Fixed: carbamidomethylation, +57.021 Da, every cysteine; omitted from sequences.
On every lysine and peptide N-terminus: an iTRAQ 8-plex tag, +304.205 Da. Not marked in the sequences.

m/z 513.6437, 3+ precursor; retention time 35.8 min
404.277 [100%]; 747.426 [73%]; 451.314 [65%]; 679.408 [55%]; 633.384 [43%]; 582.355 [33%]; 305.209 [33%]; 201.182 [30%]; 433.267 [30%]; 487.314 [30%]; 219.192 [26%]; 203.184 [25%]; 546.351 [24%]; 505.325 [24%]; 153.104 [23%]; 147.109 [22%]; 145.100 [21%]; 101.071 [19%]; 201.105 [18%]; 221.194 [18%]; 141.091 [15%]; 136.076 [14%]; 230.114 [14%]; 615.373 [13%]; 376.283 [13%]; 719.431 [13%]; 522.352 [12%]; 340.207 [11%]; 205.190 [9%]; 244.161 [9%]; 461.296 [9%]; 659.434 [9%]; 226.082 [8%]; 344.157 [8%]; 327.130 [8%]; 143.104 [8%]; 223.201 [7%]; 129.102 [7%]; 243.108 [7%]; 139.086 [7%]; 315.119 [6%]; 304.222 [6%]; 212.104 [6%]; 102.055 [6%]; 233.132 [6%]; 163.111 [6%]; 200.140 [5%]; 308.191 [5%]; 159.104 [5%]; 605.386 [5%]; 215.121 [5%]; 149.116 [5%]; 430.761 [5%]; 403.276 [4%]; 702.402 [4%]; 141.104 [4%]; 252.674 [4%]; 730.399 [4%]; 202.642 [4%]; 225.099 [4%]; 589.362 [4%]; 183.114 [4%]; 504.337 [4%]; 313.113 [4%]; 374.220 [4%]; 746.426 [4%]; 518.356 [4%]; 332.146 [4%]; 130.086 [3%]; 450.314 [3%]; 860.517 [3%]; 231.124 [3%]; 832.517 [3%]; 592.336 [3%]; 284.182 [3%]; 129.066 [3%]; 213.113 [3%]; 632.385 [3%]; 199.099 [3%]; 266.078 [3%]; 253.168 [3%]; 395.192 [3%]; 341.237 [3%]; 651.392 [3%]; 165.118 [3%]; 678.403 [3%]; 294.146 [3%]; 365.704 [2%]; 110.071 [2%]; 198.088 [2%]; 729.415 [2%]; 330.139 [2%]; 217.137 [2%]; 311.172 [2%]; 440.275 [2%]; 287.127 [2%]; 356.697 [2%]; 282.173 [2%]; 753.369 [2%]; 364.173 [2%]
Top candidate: VTQNLPMK, high, 99%
Calculated mass: 1537.9112 Da | Explained intensity: 51% | Bond coverage: 7 of 7 | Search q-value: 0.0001 | Measured neutral mass: 1537.909 Da | Residues the ladder does not order: none
Peak annotations: y1 (451.314), y2 (582.355), y3 (679.408), y3^2 (340.207), b1 (404.277), b2 (505.325), b3 (633.384), b4 (747.426), b5 (860.517), b2-H2O (487.314), b3-H2O (615.373), b4-H2O (729.415), b4-NH3 (730.399), a1 (376.283), a3 (605.386), a4 (719.431), a5 (832.517), int(TQ-H2O) (212.104), int(TQ) (230.114), int(QN) (243.108), int(TQN) (344.157), imm Q (101.071), whole tag (305.209)

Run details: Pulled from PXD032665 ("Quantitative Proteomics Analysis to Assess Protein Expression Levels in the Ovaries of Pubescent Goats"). In terms of species, the sample is from Capra hircus. Digestion: trypsin. Source instrument: Q Exactive HF.